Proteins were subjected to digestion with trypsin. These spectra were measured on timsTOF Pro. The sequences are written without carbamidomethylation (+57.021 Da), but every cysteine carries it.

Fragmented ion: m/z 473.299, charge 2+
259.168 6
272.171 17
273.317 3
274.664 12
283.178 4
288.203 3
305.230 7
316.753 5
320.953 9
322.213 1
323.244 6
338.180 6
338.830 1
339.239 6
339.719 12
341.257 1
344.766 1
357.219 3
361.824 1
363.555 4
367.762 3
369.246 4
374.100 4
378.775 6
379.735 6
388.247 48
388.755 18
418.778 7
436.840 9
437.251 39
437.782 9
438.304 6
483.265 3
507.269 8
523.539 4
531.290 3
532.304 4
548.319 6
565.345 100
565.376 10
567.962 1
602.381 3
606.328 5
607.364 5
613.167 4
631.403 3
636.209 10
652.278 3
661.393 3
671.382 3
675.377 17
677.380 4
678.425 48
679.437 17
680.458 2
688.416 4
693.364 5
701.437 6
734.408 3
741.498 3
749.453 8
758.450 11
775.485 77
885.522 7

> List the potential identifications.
{"AVPLKVYR": "high"}

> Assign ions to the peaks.
274.66 y4-NH3++ | 283.18 y4++ | 338.18 y2+ | 339.24 int(PLK) | 339.72 y5++ | 341.26 int(LKV) | 379.74 y6-NH3++ | 388.25 y6++ | 437.25 y3+ | 437.78 y7++ | 548.32 y4-NH3+ | 565.35 y4+ | 661.39 y5-NH3+ | 678.43 y5+ | 758.45 y6-NH3+ | 775.49 y6+

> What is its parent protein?
CD59 glycoprotein (JEQ12_006443, A0A6P3YM37), residues 55 to 62 (other genes whose proteins hold it: 1).

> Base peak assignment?
The ion observed at m/z 565.345 is y4+. It represents the last 4 residues (KVYR), charge 1+.

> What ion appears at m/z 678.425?
The annotation at m/z 678.425 is y5+, which stands for the last 5 residues (LKVYR), charge 1+.

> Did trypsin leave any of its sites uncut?
1 altogether: after K5.